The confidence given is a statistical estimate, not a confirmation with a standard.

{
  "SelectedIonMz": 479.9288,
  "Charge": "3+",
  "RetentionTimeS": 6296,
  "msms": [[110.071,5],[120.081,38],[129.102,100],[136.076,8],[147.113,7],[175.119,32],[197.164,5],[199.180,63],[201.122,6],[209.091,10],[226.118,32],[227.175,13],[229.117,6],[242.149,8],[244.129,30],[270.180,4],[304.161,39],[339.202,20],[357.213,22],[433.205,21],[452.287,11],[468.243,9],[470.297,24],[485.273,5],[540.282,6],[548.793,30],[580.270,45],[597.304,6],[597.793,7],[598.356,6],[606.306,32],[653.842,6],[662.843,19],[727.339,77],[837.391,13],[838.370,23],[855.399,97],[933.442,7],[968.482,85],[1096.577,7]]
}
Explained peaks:
120.081: F immonium
175.119: y1
199.180: a2
201.122: internal-LD-CO
227.175: b2
229.117: internal-LD
242.149: internal-LQ
244.129: internal-DK
304.161: y2
357.213: internal-LDK
433.205: y3
452.287: b4-H2O
470.297: b4
485.273: internal-DKLQ
540.282: y8-NH3++
548.793: y8++
580.270: y4
597.304: y9-H2O++
597.793: y9-NH3++
606.306: y9++
653.842: y10-H2O++
662.843: y10++
727.339: y5
837.391: y6-H2O
838.370: y6-NH3
855.399: y6
968.482: y7
1096.577: y8
Likeliest peptide: ILDKLQFFEER
Certainty: 99%
Molecular formula: C67H104N16O19 | Calculated monoisotopic mass: 1436.7664 Da | Error: -1.2 ppm | Intensity explained: 78% | Cleavages seen: 10 of 10 | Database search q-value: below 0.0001 | Organism: Mus musculus | Measured neutral mass: 1436.765 Da | Order not fixed by the main ion series: none

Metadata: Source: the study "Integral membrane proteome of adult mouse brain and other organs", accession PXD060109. The sample was prepared from Mus musculus. The sample: genotype: wild type; material: skeletal muscle; extract: integral membrane fraction (carbonate-extracted); time: adult. The peptides result from digestion with trypsin.